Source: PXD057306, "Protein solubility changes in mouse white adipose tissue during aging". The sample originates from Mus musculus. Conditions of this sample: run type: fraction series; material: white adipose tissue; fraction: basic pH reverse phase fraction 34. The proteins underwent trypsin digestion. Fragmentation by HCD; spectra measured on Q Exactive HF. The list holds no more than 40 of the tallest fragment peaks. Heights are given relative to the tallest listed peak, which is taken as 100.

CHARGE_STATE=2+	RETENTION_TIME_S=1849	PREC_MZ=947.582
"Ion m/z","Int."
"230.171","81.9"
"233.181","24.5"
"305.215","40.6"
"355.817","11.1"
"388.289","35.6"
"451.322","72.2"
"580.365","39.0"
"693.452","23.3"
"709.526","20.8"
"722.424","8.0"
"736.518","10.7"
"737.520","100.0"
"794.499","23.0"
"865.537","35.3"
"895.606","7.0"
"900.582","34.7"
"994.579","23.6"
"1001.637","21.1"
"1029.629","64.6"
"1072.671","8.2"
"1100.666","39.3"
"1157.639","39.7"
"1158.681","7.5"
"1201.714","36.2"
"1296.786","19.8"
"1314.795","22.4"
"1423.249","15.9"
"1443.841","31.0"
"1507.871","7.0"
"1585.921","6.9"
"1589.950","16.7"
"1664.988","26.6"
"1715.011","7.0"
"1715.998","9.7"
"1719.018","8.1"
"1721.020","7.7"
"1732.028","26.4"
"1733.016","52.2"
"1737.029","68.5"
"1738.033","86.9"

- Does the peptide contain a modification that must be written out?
  The answer is yes: a TMTpro tag on the N-terminus, a TMTpro tag on K1 and a TMTpro tag on K8.

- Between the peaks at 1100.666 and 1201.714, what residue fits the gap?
  The spacing comes out at 101.048. That corresponds to threonine (T), residue mass 101.048.

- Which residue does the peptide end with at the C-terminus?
  The residue is lysine (K).

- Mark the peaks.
  y1 451.322, y2 580.365, y3 693.452, y4 794.499, y5 865.537, y6 994.579, y7 1157.639, b1 737.520, b2 900.582, b3 1029.629, b4 1100.666, b5 1201.714, b6 1314.795, b7 1443.841, b7++ 722.424, b6-H2O 1296.786, a1 709.526, a3 1001.637, a4 1072.671, whole tag 305.215

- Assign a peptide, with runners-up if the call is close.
  (+304.21)-K(+304.21)YEATLEK(+304.21) [0.99]

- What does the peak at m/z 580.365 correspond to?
  m/z 580.365 is identified as y2, representing the last 2 residues (EK), charge 1+.

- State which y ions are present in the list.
  y1, y2, y3, y4, y5, y6 and y7.

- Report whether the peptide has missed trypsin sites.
  1 missed: after K1.

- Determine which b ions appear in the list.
  b1, b2, b3, b4, b5, b6 and b7.